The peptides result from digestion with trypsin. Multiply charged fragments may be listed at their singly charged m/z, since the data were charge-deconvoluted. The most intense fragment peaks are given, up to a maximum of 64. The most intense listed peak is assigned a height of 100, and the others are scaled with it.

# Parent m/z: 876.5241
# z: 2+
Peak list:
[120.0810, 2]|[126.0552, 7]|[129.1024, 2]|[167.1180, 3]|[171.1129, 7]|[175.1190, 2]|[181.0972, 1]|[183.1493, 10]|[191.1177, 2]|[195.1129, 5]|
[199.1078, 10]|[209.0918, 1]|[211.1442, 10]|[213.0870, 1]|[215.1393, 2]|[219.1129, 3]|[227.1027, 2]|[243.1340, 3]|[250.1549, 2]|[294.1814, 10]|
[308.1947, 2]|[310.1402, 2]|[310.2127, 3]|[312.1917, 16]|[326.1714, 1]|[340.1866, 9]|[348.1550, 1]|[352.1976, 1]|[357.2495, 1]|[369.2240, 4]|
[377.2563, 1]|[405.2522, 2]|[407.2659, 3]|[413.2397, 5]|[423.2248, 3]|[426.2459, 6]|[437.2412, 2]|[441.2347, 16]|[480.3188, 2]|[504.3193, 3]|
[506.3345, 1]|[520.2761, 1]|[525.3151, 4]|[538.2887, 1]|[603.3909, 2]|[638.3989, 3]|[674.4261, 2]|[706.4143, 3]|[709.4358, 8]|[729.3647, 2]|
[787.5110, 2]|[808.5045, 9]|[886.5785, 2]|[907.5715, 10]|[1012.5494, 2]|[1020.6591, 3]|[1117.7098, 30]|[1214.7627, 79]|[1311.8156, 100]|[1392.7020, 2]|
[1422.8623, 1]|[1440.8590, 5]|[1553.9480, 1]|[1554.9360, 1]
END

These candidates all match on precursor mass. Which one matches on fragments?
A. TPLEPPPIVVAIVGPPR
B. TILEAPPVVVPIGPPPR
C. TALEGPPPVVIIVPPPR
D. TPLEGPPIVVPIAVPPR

A.

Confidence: 99%
Explained peaks: int PP-CO (167.1180); a2 (171.1129); y1 (175.1190); b2-H2O (181.0972); int PL-CO (183.1493); int PP (195.1129); b2 (199.1078); int EP-H2O (209.0918); int PL (211.1442); int LE-CO (215.1393); int EP (227.1027); int LE (243.1340); b3-H2O (294.1814); int PPI (308.1947); int PIV (310.2127); b3 (312.1917); int PLE (340.1866); y3-NH3 (352.1976); y3 (369.2240); int PPPI (405.2522); int PPIV (407.2659); a4 (413.2397); b4-H2O (423.2248); y4 (426.2459); int PLEP (437.2412); b4 (441.2347); int PIVVA (480.3188); int PPPIV (504.3193); int PPIVV (506.3345); b5-H2O (520.2761); y5 (525.3151); b5 (538.2887); int PPPIVV (603.3909); y6 (638.3989); y7 (709.4358); y8 (808.5045); y9 (907.5715); y10 (1020.6591); y11 (1117.7098); y12 (1214.7627); y13 (1311.8156); y14 (1440.8590); y15 (1553.9480)